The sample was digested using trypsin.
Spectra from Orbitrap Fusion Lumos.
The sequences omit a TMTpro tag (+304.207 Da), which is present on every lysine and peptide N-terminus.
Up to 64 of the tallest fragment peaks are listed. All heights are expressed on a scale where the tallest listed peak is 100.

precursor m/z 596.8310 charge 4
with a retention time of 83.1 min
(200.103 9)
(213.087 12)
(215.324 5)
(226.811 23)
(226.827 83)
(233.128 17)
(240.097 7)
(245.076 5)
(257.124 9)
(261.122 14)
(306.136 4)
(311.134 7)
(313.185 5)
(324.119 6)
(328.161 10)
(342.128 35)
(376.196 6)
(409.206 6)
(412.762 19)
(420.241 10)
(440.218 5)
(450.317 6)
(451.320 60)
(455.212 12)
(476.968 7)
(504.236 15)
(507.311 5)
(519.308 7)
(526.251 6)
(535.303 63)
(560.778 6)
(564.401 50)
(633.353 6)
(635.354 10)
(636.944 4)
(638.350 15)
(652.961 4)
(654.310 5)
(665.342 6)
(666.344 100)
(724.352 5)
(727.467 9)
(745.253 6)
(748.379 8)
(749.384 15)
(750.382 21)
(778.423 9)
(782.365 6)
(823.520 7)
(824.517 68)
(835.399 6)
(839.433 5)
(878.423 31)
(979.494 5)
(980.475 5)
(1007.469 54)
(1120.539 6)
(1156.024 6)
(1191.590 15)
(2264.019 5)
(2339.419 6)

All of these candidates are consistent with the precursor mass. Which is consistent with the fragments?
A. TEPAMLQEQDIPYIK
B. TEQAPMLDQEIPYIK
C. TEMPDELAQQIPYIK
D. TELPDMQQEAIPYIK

TEMPDELAQQIPYIK, choice C.

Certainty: 99%
Marked peaks: 200.103 int. AQ, 213.087 int. PD, 233.128 int. PY-CO, 245.076 int. DE, 257.124 int. QQ, 261.122 int. PY, 313.185 int. LAQ, 324.119 int. PDE-H2O, 328.161 int. AQQ, 342.128 int. PDE, 412.762 y4++, 451.320 y1, 455.212 int. PDEL, 507.311 a2, 526.251 int. PDELA, 535.303 b2, 564.401 y2, 638.350 a3, 654.310 int. PDELAQ, 666.344 b3, 727.467 y3, 824.517 y4, 878.423 b5, 1007.469 b6, 1120.539 b7, 1191.590 b8